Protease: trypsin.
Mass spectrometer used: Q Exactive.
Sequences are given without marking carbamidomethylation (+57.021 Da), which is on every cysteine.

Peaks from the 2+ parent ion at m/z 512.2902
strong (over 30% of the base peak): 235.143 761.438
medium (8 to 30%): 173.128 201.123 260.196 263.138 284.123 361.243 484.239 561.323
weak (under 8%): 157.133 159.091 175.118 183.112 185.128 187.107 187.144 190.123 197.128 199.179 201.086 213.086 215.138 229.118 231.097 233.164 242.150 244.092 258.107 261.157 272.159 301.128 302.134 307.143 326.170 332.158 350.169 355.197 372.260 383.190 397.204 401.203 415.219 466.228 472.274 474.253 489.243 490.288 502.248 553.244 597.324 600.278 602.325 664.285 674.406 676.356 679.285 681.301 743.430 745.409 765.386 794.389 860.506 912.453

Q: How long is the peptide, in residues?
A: Its length is 9 residues.

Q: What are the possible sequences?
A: {"YVSLAETIK": "high"}

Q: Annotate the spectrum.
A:
- 260.196: y2
- 361.243: y3
- 490.288: y4
- 561.323: y5
- 674.406: y6
- 761.438: y7
- 860.506: y8
- 263.138: b2
- 350.169: b3
- 472.274: y4-H2O
- 272.159: y5-H2O++
- 743.430: y7-H2O
- 332.158: b3-H2O
- 235.143: a2
- 157.133: internal-LA-CO
- 173.128: internal-SL-CO
- 183.112: internal-SL-H2O
- 185.128: internal-LA
- 187.107: internal-VS
- 187.144: internal-TI-CO
- 197.128: internal-TI-H2O
- 201.086: internal-AE
- 201.123: internal-SL
- 213.086: internal-ET-H2O
- 215.138: internal-TI
- 231.097: internal-ET
- 284.123: internal-AET-H2O
- 302.134: internal-AET
- 401.203: internal-SLAE
- 415.219: internal-LAET

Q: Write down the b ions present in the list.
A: b2 and b3.

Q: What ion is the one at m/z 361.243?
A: You are looking at y3 at m/z 361.243, which corresponds to the last 3 residues (TIK), charge 1+.